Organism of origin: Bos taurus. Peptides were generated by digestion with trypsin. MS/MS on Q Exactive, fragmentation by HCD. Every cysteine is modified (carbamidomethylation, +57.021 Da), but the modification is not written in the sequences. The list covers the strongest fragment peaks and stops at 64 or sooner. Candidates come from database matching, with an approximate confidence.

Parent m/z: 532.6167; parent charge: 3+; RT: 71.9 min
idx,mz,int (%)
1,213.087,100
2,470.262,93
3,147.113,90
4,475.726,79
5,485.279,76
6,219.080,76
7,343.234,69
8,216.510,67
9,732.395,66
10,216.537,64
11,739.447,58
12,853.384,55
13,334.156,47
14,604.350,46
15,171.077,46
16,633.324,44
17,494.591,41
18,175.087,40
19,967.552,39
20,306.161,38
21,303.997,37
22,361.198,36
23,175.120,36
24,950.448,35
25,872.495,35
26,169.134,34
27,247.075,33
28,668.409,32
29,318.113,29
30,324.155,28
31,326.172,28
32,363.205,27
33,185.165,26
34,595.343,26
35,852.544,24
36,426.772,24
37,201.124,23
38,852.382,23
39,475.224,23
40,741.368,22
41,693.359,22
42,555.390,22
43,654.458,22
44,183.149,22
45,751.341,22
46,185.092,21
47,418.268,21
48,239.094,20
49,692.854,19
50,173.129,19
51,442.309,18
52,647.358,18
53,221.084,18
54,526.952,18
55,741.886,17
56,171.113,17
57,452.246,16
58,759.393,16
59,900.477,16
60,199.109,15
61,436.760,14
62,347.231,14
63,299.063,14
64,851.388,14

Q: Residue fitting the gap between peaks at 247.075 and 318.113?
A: Here the gap is 71.038, a match for alanine (A) with its residue mass of 71.037.

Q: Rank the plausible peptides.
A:
  DMAAPPETEVIVPVK	99%

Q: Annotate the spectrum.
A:
mz,ion
147.113,y1
219.080,a2
247.075,b2
318.113,b3
324.155,internal PPE
343.234,y3
442.309,y4
555.390,y5
595.343,y11-H2O^2+
604.350,y11^2+
654.458,y6
732.395,y14-NH3^2+

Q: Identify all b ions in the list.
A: b2 and b3.

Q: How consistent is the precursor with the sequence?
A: Calculated m/z 532.6165 implies an error of +0.4 ppm.

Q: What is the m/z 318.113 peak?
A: The ion at m/z 318.113 is b3, corresponding to the first 3 residues (DMA), charge 1+.

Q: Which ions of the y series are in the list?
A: y1, y3, y4, y5, y6 and y11.